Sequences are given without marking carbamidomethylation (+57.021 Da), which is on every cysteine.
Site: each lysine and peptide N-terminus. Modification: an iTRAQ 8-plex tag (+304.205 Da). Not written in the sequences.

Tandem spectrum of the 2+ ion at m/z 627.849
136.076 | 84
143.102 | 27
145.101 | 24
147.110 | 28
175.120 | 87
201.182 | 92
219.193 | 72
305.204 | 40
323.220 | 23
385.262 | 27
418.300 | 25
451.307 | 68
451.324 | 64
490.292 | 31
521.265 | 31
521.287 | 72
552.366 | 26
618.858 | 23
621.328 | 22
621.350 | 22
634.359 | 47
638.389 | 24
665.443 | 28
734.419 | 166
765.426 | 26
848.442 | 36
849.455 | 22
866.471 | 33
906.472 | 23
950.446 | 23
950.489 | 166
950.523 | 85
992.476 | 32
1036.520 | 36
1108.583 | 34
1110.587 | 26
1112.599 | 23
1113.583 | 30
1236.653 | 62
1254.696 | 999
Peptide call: TDLMTITR
Est. probability: 0.99
Share of listed intensity explained: 56%
Cleavages seen: 6 of 7
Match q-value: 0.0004
Precursor neutral mass: 1253.683 Da
Order taken from the database: I6-T7
Peak assignments: 175.120 is y1, 490.292 is y4, 621.328 is y5, 734.419 is y6, 849.455 is y7, 521.287 is b2, 634.359 is b3, 765.426 is b4, 866.471 is b5, 848.442 is b5-H2O, 618.858 is prec-H2O(2+), 1254.696 is prec

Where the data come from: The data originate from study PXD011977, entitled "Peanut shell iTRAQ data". Organism of origin: Arachis hypogaea. Sample details: run type: fraction series; material: shell; extract: high-pH reversed-phase peptide fraction; itraq channels: mixed treatment conditions. Proteins were proteolysed with trypsin. Acquisition instrument: TripleTOF 5600.